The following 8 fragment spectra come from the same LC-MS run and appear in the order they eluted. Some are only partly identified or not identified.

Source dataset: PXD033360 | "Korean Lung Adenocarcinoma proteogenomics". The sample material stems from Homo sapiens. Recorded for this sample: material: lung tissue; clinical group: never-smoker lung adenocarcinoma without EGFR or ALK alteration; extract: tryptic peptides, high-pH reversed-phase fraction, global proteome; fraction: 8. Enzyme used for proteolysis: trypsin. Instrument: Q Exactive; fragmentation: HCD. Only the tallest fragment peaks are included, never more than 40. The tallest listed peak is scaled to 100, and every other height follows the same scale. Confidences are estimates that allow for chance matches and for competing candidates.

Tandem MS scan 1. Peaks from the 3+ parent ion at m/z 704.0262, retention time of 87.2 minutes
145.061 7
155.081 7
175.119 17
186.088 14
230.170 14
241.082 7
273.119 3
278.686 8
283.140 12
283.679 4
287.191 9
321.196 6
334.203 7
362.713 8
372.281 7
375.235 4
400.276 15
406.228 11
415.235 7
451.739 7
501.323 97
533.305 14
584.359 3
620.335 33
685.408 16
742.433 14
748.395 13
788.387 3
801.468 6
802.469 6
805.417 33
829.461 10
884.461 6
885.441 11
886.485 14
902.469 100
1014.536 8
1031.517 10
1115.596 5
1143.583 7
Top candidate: (+229.16)-GIM(+15.99)TTGSGQEPGQSGTSLR via the M+1 peak
Conf.: fairly confident
Chemical formula: C82[13C]4H146N25[15N]O33S
Share of listed intensity explained: 71%
Matched peaks: 175.119 is y1 | 375.235 is y3 | 533.305 is y5 | 620.335 is y6 | 748.395 is y7 | 805.417 is y8 | 902.469 is y9 | 451.739 is y9 2+ | 1031.517 is y10 | 287.191 is b1 | 400.276 is b2 | 788.387 is y8-NH3 | 884.461 is y9-H2O | 885.441 is y9-NH3 | 584.359 is b4-CH4SO | 685.408 is b5-CH4SO | 742.433 is b6-CH4SO | 829.461 is b7-CH4SO | 886.485 is b8-CH4SO | 1014.536 is b9-CH4SO | 1143.583 is b10-CH4SO | 372.281 is a2 | 145.061 is int GS | 155.081 is int PG | 186.088 is int GQ | 273.119 is int SGQ | 283.140 is int PGQ | 230.170 is whole tag

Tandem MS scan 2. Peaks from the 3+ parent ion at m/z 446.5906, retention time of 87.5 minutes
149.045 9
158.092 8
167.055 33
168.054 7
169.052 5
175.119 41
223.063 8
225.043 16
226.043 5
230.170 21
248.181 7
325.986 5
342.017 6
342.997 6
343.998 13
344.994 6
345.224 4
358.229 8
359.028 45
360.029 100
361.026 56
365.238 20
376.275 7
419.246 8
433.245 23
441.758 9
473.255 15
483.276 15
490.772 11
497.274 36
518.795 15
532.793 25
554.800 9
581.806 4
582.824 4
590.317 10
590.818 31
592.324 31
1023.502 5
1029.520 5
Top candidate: (+229.16)-GADYSLRAVR via the M+1 peak
Conf.: tentative
Matched peaks: 175.119 is y1 | 345.224 is y3 | 358.229 is b2 | 473.255 is b3 | 158.092 is y1-NH3 | 230.170 is whole tag

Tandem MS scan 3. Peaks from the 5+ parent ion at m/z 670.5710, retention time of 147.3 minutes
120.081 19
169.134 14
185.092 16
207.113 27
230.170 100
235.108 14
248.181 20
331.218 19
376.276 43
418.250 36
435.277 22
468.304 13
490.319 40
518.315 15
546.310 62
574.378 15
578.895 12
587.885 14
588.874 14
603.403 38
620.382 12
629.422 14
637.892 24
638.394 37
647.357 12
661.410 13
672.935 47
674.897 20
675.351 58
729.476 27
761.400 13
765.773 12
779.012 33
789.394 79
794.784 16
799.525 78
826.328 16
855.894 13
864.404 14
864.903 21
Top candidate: (+229.16)-TSQENISFETM(+15.99)YDVLSTK(+229.16)PVLNK(+229.16) via the M+1 peak
Conf.: fairly confident
Chemical formula: C140[13C]12H246N31[15N]3O47S
Share of listed intensity explained: 71%
Matched peaks: 376.276 is y1 | 490.319 is y2 | 603.403 is y3 | 799.525 is y5 | 578.895 is y6 2+ | 629.422 is y7 2+ | 672.935 is y8 2+ | 729.476 is y9 2+ | 779.012 is y10 2+ | 331.218 is b1 | 418.250 is b2 | 546.310 is b3 | 675.351 is b4 | 789.394 is b5 | 518.315 is a3 | 647.357 is a4 | 761.400 is a5 | 207.113 is int SF-CO | 235.108 is int SF | 120.081 is immonium F | 230.170 is whole tag

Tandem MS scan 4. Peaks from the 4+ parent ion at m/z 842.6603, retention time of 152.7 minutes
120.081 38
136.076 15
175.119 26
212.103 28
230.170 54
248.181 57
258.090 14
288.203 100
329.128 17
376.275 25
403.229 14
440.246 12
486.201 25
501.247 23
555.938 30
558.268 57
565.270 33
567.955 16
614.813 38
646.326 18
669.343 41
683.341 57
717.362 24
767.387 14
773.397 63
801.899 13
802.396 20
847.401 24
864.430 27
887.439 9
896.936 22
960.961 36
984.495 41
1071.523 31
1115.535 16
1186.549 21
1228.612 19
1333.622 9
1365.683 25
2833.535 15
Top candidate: (+229.16)-ESAEAFHNLHPAC(+57.02)VQLFDSPNPC(+57.02)IDIR via the M+1 peak
Conf.: confident
Chemical formula: C144[13C]4H225N40[15N]O45S2
Share of listed intensity explained: 83%
Matched peaks: 175.119 is y1 | 288.203 is y2 | 403.229 is y3 | 773.397 is y6 | 887.439 is y7 | 984.495 is y8 | 1071.523 is y9 | 1186.549 is y10 | 1333.622 is y11 | 646.326 is b4 | 717.362 is b5 | 864.430 is b6 | 501.247 is b7 2+ | 1115.535 is b8 | 558.268 is b8 2+ | 1228.612 is b9 | 614.813 is b9 2+ | 1365.683 is b10 | 683.341 is b10 2+ | 767.387 is b12 2+ | 847.401 is b13 2+ | 565.270 is b13 3+ | 896.936 is b14 2+ | 960.961 is b15 2+ | 212.103 is int PN | 258.090 is int PC(+57.02) | 329.128 is int PAC(+57.02) | 486.201 is int PC(+57.02)ID | 669.343 is int PAC(+57.02)VQL | 120.081 is immonium F | 230.170 is whole tag

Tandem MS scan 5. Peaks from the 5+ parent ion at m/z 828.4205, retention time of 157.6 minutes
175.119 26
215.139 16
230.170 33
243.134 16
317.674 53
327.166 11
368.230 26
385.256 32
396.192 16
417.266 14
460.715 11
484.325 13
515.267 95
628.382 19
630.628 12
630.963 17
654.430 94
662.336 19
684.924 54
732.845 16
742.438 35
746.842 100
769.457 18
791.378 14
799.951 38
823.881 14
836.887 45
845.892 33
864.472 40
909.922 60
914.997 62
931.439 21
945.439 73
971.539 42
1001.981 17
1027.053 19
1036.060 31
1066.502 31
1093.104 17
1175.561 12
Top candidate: (+229.16)-SM(+15.99)DFEEAERSEPTQALELTEDDIK(+229.16)EDGIVPLR via the M+1 peak
Conf.: leaning
Competing matches: (+229.16)-SMDFEEAERSEP(+15.99)TQALELTEDDIK(+229.16)EDGIVPLR via the M+1 peak [doubtful]
The fragments leave the site open.
Matched peaks for the leading candidate: 175.119 is y1 | 385.256 is y3 | 484.325 is y4 | 654.430 is y6 | 769.457 is y7 | 628.382 is y9 2+ | 684.924 is y10 2+ | 742.438 is y11 2+ | 799.951 is y12 2+ | 864.472 is y13 2+ | 914.997 is y14 2+ | 971.539 is y15 2+ | 1036.060 is y16 2+ | 368.230 is y3-NH3 | 1027.053 is y16-H2O 2+ | 515.267 is b3-CH4SO | 662.336 is b4-CH4SO | 791.378 is b5-CH4SO | 215.139 is int LT | 243.134 is int LE | 327.166 is int PTQ | 230.170 is whole tag

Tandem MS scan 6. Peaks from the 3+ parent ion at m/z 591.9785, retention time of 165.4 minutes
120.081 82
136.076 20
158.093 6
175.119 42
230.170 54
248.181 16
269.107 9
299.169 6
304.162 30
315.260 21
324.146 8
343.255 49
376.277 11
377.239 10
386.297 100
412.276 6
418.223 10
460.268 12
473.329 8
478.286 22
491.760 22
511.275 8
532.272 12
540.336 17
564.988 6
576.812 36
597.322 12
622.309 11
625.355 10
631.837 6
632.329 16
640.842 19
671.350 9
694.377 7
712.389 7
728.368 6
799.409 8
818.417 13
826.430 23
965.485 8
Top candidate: (+229.16)-LC(+47.98)QGLFFRVEER
Conf.: fairly confident
Chemical formula: C75[13C]4H125N20[15N]O23S
Share of listed intensity explained: 56%
Matched peaks: 175.119 is y1 | 304.162 is y2 | 532.272 is y4 | 418.223 is y6 2+ | 491.760 is y7 2+ | 576.812 is y9 2+ | 640.842 is y10 2+ | 343.255 is b1 | 622.309 is b3 | 158.093 is y1-NH3 | 818.417 is y6-NH3 | 965.485 is y7-NH3 | 631.837 is y10-H2O 2+ | 632.329 is y10-NH3 2+ | 315.260 is a1 | 120.081 is immonium F | 230.170 is whole tag

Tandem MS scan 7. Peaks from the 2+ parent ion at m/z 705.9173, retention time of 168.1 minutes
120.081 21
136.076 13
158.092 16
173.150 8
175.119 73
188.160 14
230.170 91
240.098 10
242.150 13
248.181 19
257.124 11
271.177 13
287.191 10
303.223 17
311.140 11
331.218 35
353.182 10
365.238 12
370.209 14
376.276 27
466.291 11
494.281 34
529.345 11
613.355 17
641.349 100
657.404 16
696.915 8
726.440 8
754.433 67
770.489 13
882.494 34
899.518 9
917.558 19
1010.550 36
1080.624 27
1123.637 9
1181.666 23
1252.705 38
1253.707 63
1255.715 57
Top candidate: (+229.16)-TYFIQQLLR
Conf.: confident
Chemical formula: C64[13C]4H108N15[15N]O16
Share of listed intensity explained: 71%
Matched peaks: 175.119 is y1 | 529.345 is y4 | 657.404 is y5 | 770.489 is y6 | 917.558 is y7 | 1080.624 is y8 | 331.218 is b1 | 494.281 is b2 | 641.349 is b3 | 754.433 is b4 | 882.494 is b5 | 1010.550 is b6 | 1123.637 is b7 | 158.092 is y1-NH3 | 271.177 is y2-NH3 | 303.223 is a1 | 466.291 is a2 | 613.355 is a3 | 726.440 is a4 | 696.915 is parent-H2O 2+ | 242.150 is int IQ | 257.124 is int QQ | 311.140 is int YF | 370.209 is int IQQ | 120.081 is immonium F | 136.076 is immonium Y | 230.170 is whole tag

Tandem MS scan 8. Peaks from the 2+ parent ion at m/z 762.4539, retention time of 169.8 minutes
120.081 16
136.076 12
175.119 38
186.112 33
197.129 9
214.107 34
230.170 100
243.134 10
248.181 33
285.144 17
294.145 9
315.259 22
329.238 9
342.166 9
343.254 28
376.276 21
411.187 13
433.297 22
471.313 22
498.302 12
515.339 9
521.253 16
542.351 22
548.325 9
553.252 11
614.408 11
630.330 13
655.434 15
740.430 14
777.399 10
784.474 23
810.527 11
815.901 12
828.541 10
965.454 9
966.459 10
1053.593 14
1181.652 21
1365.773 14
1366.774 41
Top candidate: (+229.16)-IQAIELED(-18.01)LLR
Conf.: fairly confident
Chemical formula: C66[13C]4H119N16[15N]O20
Share of listed intensity explained: 43%
Matched peaks: 175.119 is y1 | 498.302 is y4 | 740.430 is y6 | 1053.593 is y9 | 1181.652 is y10 | 343.254 is b1 | 471.313 is b2 | 542.351 is b3 | 655.434 is b4 | 784.474 is b5 | 315.259 is a1 | 230.170 is whole tag